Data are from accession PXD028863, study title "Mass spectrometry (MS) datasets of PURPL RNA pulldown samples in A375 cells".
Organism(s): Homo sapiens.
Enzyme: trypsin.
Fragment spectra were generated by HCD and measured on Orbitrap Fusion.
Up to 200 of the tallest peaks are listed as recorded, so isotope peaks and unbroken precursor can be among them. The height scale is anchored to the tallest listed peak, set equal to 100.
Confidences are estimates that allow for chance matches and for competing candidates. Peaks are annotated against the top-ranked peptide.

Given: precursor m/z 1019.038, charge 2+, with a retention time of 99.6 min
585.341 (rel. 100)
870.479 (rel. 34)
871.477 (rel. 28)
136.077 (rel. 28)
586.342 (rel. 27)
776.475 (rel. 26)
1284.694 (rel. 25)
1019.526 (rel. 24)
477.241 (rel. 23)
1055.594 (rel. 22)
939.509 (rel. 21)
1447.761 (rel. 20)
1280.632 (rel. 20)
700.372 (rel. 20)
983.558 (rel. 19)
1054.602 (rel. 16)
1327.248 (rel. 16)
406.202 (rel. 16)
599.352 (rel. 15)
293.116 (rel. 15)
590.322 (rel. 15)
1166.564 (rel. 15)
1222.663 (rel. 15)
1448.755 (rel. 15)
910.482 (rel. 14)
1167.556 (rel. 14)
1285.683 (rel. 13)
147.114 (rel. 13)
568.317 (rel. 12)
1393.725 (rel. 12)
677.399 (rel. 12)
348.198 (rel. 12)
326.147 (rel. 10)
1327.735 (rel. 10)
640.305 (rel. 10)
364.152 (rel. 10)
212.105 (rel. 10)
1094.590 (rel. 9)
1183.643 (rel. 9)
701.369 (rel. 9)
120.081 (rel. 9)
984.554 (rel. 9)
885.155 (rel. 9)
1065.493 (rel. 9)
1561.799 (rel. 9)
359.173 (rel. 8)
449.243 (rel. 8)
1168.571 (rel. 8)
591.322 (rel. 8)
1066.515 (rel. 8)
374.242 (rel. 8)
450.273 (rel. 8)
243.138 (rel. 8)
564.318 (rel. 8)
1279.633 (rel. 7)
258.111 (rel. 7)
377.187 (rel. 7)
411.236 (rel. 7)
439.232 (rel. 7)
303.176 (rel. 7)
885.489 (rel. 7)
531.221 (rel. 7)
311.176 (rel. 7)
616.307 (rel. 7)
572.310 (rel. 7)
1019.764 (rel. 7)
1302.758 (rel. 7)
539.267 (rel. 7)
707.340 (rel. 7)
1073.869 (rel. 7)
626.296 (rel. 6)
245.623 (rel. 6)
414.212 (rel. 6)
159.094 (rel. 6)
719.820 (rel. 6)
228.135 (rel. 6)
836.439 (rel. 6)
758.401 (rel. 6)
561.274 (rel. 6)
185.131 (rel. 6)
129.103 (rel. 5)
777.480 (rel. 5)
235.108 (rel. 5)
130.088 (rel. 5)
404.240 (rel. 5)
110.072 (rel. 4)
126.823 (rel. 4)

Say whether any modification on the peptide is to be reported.
Nope.

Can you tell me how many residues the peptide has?
Number of residues: 18.

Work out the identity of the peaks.
y5 at 585.341, y8 at 870.479, y8 iso1 at 871.477, immonium Y at 136.077, y5 iso1 at 586.342, y12 at 1284.694, b4 at 477.241, y13 at 1447.761, y6 at 700.372, y9 at 983.558, y10 at 1054.602, internal YEL at 406.202, internal YE at 293.116, b5 at 590.322, y13 iso1 at 1448.755, y1 at 147.114, y5-NH3 at 568.317, b3 at 348.198, internal PNN at 326.147, internal AYE at 364.152, internal PN at 212.105, y11 at 1183.643, y6 iso1 at 701.369, y9 iso1 at 984.554, a4 at 449.243, b5 iso1 at 591.322, y3 at 374.242, internal EL at 243.138, internal PNNI at 439.232, b5-H2O at 572.310, internal NI at 228.135, y15-H2O++ at 836.439, b2 at 185.131, y1-H2O at 129.103, internal AY at 235.108, y1-NH3 at 130.088

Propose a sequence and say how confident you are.
LAYELYTEALGIDPNNIK, probability 99%